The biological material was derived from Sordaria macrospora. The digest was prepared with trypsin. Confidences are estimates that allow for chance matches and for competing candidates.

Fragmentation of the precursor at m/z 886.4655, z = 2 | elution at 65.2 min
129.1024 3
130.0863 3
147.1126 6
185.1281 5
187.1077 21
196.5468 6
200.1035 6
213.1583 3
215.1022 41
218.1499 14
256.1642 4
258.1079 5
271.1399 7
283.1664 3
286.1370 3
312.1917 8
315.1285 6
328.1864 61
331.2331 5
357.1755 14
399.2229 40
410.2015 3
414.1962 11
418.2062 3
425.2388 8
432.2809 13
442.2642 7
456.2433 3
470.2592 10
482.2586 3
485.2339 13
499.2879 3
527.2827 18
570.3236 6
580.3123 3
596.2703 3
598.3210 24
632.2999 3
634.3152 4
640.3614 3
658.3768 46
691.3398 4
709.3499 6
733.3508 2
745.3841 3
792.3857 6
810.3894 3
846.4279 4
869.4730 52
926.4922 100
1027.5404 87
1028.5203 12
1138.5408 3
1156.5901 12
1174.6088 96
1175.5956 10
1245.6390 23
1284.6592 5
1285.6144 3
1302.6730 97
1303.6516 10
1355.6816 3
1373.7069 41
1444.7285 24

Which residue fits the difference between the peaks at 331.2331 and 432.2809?
Observed difference: 101.0478. Matching residue: threonine (T). Residue mass: 101.0477.

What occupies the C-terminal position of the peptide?
Lysine [K].

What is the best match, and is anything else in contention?
DVIAAGAFTGPNPETIAK [firm]

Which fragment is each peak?
926.49  y9+
1302.67  y13+
1174.61  y11+
1027.54  y10+
328.19  b3+
869.47  y8+
658.38  y6+
1373.71  y14+
215.10  b2+
399.22  b4+
1444.73  y15+
598.32  b7+
1245.64  y12+
187.11  a2+
527.28  b6+
218.15  y2+
432.28  y4+
1156.59  y11-H2O+
470.26  b5+
271.14  int. AAGA
442.26  a5+
200.10  int. AAG
147.11  y1+
570.32  a7+
185.13  int. IA
1284.66  y13-H2O+
331.23  y3+
846.43  b9+
256.16  int. IAA
499.29  a6+
213.16  int. VI
580.31  b7-H2O+
745.38  b8+
640.36  y6-H2O+
1355.68  y14-H2O+
130.09  y1-NH3+
129.10  y1-H2O+

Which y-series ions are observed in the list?
y1, y2, y3, y4, y6, y8, y9, y10, y11, y12, y13, y14 and y15.

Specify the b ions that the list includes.
b2, b3, b4, b5, b6, b7, b8 and b9.